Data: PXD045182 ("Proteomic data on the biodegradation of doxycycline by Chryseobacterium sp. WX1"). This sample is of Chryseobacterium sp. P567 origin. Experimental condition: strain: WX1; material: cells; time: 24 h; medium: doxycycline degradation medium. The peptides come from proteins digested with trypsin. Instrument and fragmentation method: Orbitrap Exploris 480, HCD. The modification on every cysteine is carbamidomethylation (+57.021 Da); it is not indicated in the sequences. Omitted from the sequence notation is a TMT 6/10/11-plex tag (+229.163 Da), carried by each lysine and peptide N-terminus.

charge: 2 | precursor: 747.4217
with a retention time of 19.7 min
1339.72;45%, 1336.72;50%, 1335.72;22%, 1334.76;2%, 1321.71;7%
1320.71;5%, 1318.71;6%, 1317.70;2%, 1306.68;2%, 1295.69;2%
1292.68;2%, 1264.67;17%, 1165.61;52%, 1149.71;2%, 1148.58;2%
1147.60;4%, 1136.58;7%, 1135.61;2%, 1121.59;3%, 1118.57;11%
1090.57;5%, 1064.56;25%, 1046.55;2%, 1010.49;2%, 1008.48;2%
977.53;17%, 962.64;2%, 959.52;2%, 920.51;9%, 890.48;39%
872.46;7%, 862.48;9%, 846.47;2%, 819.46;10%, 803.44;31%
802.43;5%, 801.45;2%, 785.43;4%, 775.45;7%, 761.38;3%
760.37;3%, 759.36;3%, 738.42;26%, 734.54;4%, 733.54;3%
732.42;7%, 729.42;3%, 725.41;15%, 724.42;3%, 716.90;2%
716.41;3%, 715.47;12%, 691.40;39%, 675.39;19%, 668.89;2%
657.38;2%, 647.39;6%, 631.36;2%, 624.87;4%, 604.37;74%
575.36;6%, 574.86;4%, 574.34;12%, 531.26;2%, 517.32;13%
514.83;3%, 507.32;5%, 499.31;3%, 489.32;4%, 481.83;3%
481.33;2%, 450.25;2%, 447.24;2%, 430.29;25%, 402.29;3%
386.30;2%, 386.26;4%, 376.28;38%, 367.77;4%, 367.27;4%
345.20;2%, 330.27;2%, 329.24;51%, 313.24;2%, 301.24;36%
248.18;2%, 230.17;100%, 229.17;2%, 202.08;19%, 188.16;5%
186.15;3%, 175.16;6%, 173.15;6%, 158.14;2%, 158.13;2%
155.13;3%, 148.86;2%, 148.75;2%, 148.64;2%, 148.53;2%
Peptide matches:
1. VTSGTQSPMK | confident
Modified residues: only the fixed ones
Monoisotopic mass: 1492.8325 Da
Error: -2.4 ppm
Share of listed intensity explained: 67%
Precursor neutral mass: 1492.829 Da
Annotated peaks: 230.17: intact tag | 301.24: a1 | 329.24: b1 | 376.28: y1 | 402.29: a2 | 430.29: b2 | 489.32: a3 | 499.31: b3-H2O | 507.32: y2 | 517.32: b3 | 574.34: b4 | 604.37: y3 | 647.39: a5 | 657.38: b5-H2O | 675.39: b5 | 691.40: y4 | 738.42: precursor-H2O++ | 775.45: a6 | 785.43: b6-H2O | 801.45: y5-H2O | 802.43: y5-NH3 | 803.44: b6 | 819.46: y5 | 862.48: a7 | 872.46: b7-H2O | 890.48: b7 | 920.51: y6 | 959.52: y7-H2O | 977.53: y7 | 1046.55: y8-H2O | 1064.56: y8 | 1090.57: a9 | 1118.57: b9 | 1147.60: y9-H2O | 1148.58: y9-NH3 | 1165.61: y9